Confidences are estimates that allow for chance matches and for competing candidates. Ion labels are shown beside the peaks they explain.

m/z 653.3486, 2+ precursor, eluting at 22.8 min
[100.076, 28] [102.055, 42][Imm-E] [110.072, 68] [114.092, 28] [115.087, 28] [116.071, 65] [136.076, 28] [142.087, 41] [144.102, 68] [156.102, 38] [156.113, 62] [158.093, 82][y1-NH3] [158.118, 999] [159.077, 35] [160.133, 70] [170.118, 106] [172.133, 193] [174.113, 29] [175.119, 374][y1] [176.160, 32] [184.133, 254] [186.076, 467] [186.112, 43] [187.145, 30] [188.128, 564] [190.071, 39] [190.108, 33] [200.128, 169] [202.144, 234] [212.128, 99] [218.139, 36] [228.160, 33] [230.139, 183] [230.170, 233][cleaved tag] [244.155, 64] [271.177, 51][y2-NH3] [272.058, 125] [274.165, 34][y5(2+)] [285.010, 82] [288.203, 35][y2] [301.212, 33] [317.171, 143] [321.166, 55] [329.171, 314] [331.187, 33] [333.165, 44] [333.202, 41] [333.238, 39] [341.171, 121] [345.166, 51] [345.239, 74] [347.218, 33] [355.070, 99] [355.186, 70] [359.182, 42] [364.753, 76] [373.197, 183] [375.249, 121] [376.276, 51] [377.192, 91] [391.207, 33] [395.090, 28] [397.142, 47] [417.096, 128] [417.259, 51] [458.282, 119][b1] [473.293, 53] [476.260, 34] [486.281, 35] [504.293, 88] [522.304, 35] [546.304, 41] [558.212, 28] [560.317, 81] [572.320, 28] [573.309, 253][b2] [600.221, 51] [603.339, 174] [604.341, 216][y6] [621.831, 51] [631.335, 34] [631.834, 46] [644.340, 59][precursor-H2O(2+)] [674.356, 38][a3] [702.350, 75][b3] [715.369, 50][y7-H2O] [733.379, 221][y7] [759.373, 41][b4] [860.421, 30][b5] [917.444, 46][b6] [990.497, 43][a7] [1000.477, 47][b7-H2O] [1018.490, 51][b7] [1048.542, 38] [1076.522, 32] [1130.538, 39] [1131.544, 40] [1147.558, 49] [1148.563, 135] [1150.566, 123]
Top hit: (tmt)-K(succ)DEGTGTLR
How sure: 90%
Molecular formula: C51[13C]4H93N14[15N]O21
Calculated monoisotopic mass: 1304.6775 Da
Intensity explained: 22%
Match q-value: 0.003
Measured neutral mass: 1304.683 Da
Stretches of unproven order: none

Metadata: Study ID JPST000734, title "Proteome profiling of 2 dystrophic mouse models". The sample was prepared from Mus musculus. Experimental condition: strain: C57BL/6 background; material: tibialis anterior muscle; health: mixed: healthy and Duchenne muscular dystrophy models; multiplexed genotypes: wild type, mdx, mdx52 (3 mice each); fraction: IEF fraction 23. Cleaved with trypsin. For these measurements the instrument was Q Exactive and fragmentation was done by HCD.